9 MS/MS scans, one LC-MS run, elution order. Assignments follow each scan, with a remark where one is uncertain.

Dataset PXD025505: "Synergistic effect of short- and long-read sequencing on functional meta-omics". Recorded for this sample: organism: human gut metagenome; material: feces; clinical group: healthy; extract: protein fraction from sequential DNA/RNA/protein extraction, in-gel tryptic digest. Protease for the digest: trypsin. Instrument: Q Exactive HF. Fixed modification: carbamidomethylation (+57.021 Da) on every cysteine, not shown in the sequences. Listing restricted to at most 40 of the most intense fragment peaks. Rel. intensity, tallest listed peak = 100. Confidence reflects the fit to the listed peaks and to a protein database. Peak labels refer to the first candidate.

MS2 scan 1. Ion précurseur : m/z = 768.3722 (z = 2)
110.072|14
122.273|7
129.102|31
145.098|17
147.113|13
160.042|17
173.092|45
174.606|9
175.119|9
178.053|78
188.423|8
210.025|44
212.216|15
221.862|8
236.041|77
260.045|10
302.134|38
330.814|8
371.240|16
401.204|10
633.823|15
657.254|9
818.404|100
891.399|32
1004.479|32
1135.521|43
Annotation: y1 147.113 | y7 891.399 | y8 1004.479 | y9 1135.521 | b2 173.092 | b3 302.134 | b4 401.204 | y1-18 129.102 | a2 145.098
Potential peptides:
- TAEVMIEKEDNEK: 90%
Error: +7.4 ppm

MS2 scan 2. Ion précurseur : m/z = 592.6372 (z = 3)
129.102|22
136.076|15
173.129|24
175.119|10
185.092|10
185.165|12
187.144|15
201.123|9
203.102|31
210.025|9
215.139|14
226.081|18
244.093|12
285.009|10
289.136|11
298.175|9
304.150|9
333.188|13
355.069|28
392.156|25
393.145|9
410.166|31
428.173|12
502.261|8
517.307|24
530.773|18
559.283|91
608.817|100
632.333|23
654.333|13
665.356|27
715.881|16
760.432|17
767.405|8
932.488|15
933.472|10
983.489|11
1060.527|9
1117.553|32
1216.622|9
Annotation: -
Potential peptides: unknown

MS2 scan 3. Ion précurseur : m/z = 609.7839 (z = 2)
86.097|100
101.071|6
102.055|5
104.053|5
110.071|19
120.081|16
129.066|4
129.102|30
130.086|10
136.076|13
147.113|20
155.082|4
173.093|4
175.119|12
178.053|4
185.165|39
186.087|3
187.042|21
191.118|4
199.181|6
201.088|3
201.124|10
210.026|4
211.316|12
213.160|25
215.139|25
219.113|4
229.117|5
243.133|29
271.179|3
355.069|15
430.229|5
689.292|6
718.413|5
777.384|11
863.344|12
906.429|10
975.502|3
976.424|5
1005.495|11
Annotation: y1 175.119 | y5 689.292 | y7 863.344 | y8 976.424 | b2 243.133 | a2 215.139 | imm(L/I) 86.097 | imm(E) 102.055
Potential peptides:
- IEISSPCCPR: 55%
- anything else: 45%

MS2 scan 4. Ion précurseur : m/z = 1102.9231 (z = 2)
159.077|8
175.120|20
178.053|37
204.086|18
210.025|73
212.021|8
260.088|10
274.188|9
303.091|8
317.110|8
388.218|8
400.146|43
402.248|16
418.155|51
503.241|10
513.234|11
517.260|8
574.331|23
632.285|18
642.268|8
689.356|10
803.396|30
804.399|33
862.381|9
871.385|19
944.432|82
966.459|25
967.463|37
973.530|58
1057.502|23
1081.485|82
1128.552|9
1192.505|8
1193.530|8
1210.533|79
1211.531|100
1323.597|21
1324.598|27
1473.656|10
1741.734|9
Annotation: -
Potential peptides: no reliable match

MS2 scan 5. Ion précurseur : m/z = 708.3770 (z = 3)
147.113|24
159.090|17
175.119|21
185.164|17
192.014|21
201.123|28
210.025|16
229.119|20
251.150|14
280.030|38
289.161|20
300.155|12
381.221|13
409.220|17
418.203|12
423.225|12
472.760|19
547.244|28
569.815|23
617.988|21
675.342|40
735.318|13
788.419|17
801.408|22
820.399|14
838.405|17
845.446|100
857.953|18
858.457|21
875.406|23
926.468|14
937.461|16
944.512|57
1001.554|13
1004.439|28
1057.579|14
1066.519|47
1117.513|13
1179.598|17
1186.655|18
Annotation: -
Potential peptides: unassigned

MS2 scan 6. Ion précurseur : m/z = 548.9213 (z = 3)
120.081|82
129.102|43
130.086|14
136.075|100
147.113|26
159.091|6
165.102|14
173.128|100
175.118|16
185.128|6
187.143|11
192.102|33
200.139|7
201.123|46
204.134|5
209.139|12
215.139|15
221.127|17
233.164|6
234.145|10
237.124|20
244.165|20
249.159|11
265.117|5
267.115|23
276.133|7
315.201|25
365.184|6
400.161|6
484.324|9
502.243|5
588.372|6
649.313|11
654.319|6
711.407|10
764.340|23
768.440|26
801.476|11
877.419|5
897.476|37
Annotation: -
Potential peptides: unknown

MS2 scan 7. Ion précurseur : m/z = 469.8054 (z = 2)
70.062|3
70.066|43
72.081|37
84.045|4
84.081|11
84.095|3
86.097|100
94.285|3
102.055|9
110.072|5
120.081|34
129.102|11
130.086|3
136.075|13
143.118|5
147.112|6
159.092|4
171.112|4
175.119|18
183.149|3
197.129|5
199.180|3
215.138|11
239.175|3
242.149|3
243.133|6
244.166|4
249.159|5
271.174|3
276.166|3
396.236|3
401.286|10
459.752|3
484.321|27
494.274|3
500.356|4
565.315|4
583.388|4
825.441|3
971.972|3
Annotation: y1 175.119 | y4 484.321 | y5 583.388 | b2 243.133 | y2-17 271.174 | a1 102.055 | a2 215.138 | VP internal 197.129 | imm(P) 70.066 | imm(V) 72.081 | imm(E-18) 84.045 | imm(L/I) 86.097
Potential peptides:
- ELLVPVIR: 40%
- anything else: 60%

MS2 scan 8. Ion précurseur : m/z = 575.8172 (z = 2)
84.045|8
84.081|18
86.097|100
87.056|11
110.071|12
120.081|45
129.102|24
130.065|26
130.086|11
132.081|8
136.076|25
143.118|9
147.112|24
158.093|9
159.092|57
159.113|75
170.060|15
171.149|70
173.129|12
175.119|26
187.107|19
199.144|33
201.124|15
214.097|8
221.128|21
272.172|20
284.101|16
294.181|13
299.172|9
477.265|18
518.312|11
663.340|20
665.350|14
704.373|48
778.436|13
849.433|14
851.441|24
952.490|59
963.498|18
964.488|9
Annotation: y1 175.119 | y4 518.312 | y6 704.373 | y7 851.441 | y8 952.490 | b2 199.144 | y1-17 158.093 | a2 171.149 | VT-28 internal 173.129 | VT internal 201.124 | imm(E-18) 84.045 | imm(L/I) 86.097 | imm(F) 120.081
Potential peptides:
- VVTFGELMVR: 90%
Error: -1.5 ppm

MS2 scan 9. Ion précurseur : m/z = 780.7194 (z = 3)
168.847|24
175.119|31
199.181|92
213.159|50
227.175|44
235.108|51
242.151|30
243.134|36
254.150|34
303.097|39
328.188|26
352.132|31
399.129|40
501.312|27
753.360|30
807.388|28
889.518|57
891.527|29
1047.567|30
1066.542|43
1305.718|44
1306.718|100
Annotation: -
Potential peptides: no confident match